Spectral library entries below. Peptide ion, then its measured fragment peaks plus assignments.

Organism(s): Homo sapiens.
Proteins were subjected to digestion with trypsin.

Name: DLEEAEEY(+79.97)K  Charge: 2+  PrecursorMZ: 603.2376
149.993 17
202.132 68
229.120 151 b2
230.515 15
259.099 47
261.156 73
272.984 15
312.118 40 internal EEA-18
330.133 29 internal EEA
330.176 74
331.137 59
345.189 34
358.165 214 b3
360.135 67 y5^2
389.790 36
389.998 29
390.146 201 y2
390.174 53
401.178 52
446.080 15
449.213 58
456.151 61
459.170 53
459.208 40
460.213 62
480.174 68 y7-18^2
488.234 65
489.170 53 y7^2
489.190 68
489.685 170
495.141 62
501.170 137 y3-18
503.181 47
503.618 27
512.260 42
519.190 170 y3
521.202 62
530.246 64 a5
540.225 44 b5-18
545.767 98
555.209 49
558.245 55 b5
585.723 86
594.733 80 precursor-17^2
606.128 15
630.213 19 y4-18
631.222 92
632.212 80
648.227 758 y4
648.255 61
648.325 62
653.101 23
659.913 22
683.208 51
683.244 64
701.249 82 y5-18
702.198 34
717.272 23
718.516 29
719.268 999 y5
720.295 88
720.483 40
721.382 78
722.570 18
727.332 66
728.245 44
732.319 45
750.330 47
777.241 38
811.416 52
813.266 110
830.294 353 y6-18
830.354 55
830.371 17
831.333 66
831.456 41
832.256 66
833.798 36
843.442 52
847.515 24
847.811 28
848.307 694 y6
850.191 17
867.266 66
879.375 117
941.336 47
944.326 64
959.334 184 y7-18
959.364 111
959.392 27
961.340 95
977.353 875 y7
977.394 85
977.421 36
977.696 25
978.524 20
978.589 18
1058.816 17
1090.434 57 y8
1100.417 44
Estimated probability: 99%